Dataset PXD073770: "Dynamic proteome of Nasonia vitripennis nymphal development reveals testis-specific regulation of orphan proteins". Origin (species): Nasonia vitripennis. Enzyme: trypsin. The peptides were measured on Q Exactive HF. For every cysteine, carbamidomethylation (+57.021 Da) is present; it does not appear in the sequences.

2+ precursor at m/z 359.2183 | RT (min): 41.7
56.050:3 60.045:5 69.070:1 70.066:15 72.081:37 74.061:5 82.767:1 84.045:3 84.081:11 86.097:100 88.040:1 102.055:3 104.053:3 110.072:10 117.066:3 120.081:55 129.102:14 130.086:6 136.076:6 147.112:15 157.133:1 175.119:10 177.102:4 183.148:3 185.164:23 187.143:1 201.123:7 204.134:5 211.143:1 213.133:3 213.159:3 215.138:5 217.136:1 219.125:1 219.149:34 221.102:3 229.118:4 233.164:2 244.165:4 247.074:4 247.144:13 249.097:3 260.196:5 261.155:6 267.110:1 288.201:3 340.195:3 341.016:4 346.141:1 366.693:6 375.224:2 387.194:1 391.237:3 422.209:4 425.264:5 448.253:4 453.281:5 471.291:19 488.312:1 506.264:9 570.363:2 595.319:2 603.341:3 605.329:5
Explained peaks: y1 +K (147.11); y2 +G (204.13); y3 +G (261.16); y5 +LP (471.29); y6 +V (570.36); b2 +FV (247.14); y1-H2O (129.10); y1-NH3 (130.09); y4-H2O (340.20); a2 (219.15); internal LP-CO (183.15); internal VL-CO (185.16); internal LP (211.14); internal VL (213.16); imm. P (70.07); imm. V (72.08); imm. K-NH3 (84.08); imm. L/I (86.10); imm. F (120.08)
Sequence: FVLPGGK, good, 95%
Modifications: none | Chemical formula: C35H56N8O8 | Mass error: -0.1 ppm | Backbone bonds with an ion: 5 of 6 | Protein's organism: Nasonia vitripennis | Residues the ladder does not order: L3-P4